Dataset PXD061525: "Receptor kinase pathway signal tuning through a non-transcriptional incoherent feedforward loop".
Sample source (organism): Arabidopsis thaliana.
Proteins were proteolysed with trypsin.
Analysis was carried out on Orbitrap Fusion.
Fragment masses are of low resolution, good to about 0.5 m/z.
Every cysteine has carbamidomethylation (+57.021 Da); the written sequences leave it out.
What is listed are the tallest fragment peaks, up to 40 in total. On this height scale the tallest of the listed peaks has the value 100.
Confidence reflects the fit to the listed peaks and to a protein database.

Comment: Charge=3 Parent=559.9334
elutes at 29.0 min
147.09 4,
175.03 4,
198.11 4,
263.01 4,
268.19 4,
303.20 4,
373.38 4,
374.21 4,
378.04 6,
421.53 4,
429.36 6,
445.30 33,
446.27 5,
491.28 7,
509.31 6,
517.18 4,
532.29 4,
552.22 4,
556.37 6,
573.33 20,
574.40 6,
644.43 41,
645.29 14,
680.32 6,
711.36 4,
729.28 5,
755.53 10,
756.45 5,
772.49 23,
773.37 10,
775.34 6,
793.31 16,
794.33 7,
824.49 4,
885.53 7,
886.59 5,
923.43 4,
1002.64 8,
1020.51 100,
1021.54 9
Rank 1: IDDM[Oxidation]SSQLQAQAAQR [very high, 99%]
Mods: oxidation on M4
Formula: C66H112N22O27S
Mass error: -0.3 ppm
Explained intensity: 49%
Backbone bonds with an ion: 8 of 14
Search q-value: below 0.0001
Measured neutral mass: 1676.778 Da
Order not shown by the fragments: I1-M4, S5-Q7
Identified fragments:
175.03 y1
303.20 y2
445.30 y4
446.27 y4 M+1
491.28 b4
556.37 y5-NH3
573.33 y5
574.40 y5 M+1
644.43 y6
645.29 y6 M+1
772.49 y7
773.37 y7 M+1
775.34 b7-H2O
793.31 b7
794.33 b7 M+1
885.53 y8